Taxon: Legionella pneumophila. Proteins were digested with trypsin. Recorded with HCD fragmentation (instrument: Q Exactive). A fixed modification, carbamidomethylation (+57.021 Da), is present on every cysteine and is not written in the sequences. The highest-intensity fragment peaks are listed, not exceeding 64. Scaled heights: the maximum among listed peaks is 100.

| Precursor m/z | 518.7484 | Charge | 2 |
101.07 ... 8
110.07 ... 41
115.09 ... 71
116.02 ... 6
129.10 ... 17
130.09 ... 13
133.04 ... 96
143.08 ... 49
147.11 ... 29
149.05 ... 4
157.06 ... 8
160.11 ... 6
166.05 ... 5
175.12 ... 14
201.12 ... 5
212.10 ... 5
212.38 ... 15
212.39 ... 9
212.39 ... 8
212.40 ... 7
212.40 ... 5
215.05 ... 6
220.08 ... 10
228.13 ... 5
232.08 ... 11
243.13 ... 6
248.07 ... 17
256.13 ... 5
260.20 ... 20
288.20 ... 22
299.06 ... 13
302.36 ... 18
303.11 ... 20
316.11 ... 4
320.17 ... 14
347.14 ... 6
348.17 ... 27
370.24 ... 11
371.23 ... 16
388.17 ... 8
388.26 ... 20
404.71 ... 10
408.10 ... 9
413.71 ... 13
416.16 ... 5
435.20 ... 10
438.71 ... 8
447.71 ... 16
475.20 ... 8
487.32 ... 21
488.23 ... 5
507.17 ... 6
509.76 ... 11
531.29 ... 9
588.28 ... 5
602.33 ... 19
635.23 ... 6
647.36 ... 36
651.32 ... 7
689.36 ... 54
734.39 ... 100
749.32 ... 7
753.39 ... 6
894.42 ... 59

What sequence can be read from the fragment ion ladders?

For the precursor at m/z 518.7484 in charge state 2+, the neutral mass is 1035.482 Da.

y-ion ladder, read starting at the C-terminus, from H2O plus a proton (19.018):
y1 147.11: +128.09 = K
y2 260.20: +113.09 = L/I
y3 388.26: +128.06 = Q
y4 487.32: +99.06 = V
y5 647.36: +160.04 = C(+57.02)
y6 734.39: +87.03 = S
y7 894.42: +160.03 = C(+57.02)
Spacing between the final y ion and MH+: 142.07 = a mass that would fit A + A

b-ion ladder, read starting at the N-terminus, from a single proton (1.007):
b2 143.08: +142.07 = a mass that would fit A + A
b3 303.11: +160.03 = C(+57.02)

Sequence with mass gaps: {142.07}CSCVQLK. I and L are not distinguished.

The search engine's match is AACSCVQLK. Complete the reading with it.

- AA: calculated 142.074, observed 142.07
Total: 1035.484 Da calculated, 1035.482 Da from the precursor.

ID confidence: 99%
Explained peaks:
m/z 101.07: Imm-Q
m/z 115.09: a(2)
m/z 129.10: y(1)-H2O
m/z 130.09: y(1)-NH3
m/z 133.04: Imm-C(cam)
m/z 143.08: b(2)
m/z 147.11: y(1)
m/z 220.08: int CS-CO
m/z 228.13: int VQ
m/z 232.08: int AC
m/z 248.07: int CS
m/z 260.20: y(2)
m/z 303.11: b(3)
m/z 347.14: int SCV
m/z 370.24: y(3)-H2O
m/z 371.23: y(3)-NH3
m/z 388.17: int CVQ
m/z 388.26: y(3)
m/z 408.10: int CSC
m/z 438.71: y(7)-H2O++
m/z 447.71: y(7)++
m/z 475.20: int SCVQ
m/z 487.32: y(4)
m/z 507.17: int CSCV
m/z 647.36: y(5)
m/z 734.39: y(6)
m/z 894.42: y(7)